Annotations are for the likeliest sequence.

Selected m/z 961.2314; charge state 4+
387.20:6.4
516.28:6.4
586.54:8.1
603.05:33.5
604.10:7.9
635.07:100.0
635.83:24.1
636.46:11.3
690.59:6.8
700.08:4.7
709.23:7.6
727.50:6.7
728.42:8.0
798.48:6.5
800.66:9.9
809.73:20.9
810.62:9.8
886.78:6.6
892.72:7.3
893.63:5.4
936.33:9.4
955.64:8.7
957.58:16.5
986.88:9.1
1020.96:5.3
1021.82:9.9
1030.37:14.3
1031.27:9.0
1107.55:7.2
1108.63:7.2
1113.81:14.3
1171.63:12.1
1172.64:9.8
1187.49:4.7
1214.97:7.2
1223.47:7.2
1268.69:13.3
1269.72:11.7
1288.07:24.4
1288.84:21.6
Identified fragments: y6 = 727.50, y7 = 798.48, y10 = 1171.63, y10^2 = 586.54, y11 = 1268.69, y11^2 = 635.07, y16^2 = 892.72, b7 = 728.42, b15^2 = 809.73, b17^2 = 886.78, b18^2 = 936.33, b20^2 = 1030.37, b25^2 = 1288.07, y14^2 or b15-H2O^2 = 800.66, b19^2 or y18^2 = 986.88, y10 iso1 = 1172.64, y11 iso1 = 1269.72
Leading candidate: NSPVTKTPPRDLPTIPGVTSPSSDEPPM[+15.9949]EASQSHLR (confidence 0.90)
Error: +0.3 ppm | Intensity explained: 53% | Bond coverage: 9 of 35 | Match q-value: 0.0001 | Source protein: Eukaryotic translation initiation factor 4E-binding protein 1 (EIF4EBP1, Q13541) | Taxon: Homo sapiens | Order not shown by the fragments: N1-T7, P8-I15, P16-G17, T19-S20, P21-E25, P27-E29, S31-R36

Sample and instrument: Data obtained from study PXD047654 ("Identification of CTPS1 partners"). Sample source (organism): Homo sapiens. Recorded for this sample: strain: HEK293T; material: cells; extract: GFP-Trap immunoprecipitate, on-bead tryptic digest. Peptides were produced with trypsin as the protease. Setup: Orbitrap Fusion, HCD. Low-resolution MS/MS; allow 0.5 m/z on fragment masses.